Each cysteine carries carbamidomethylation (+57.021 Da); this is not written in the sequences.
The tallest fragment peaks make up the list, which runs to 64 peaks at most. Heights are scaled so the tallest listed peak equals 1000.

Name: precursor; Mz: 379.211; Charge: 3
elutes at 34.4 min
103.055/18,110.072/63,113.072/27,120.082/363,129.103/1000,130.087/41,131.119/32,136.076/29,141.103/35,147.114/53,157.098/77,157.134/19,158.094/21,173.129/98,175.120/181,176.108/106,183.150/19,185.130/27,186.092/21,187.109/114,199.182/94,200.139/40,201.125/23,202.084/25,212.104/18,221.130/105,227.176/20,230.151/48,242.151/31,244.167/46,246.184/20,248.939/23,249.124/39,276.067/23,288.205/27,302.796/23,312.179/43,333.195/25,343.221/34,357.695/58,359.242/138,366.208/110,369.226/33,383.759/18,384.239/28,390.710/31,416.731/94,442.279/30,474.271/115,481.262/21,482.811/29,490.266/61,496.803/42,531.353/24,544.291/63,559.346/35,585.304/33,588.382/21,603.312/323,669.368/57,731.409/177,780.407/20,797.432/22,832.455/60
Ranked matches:
1) GVFTKEDALR: 99%
Explained intensity: 66%
Bonds covered: 8 of 9
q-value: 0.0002
Measured neutral mass: 1134.611 Da
Assigned peaks:
| m/z | ion |
|---|---|
| 120.08 | Imm-F |
| 129.10 | a2 |
| 157.10 | b2 |
| 157.13 | internal AL-CO |
| 158.09 | y1-NH3 |
| 175.12 | y1 |
| 185.13 | internal AL |
| 221.13 | internal FT-CO |
| 230.15 | internal TK |
| 249.12 | internal FT |
| 288.21 | y2 |
| 357.70 | y6-NH3(2+) |
| 359.24 | y3 |
| 366.21 | y6(2+) |
| 416.73 | y7(2+) |
| 474.27 | y4 |
| 490.27 | y8(2+) |
| 585.30 | y5-H2O |
| 603.31 | y5 |
| 731.41 | y6 |
| 832.46 | y7 |

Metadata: Organisms in this study: Mus musculus and Rattus norvegicus. Protease used: trypsin. MS2 fragmentation method: HCD.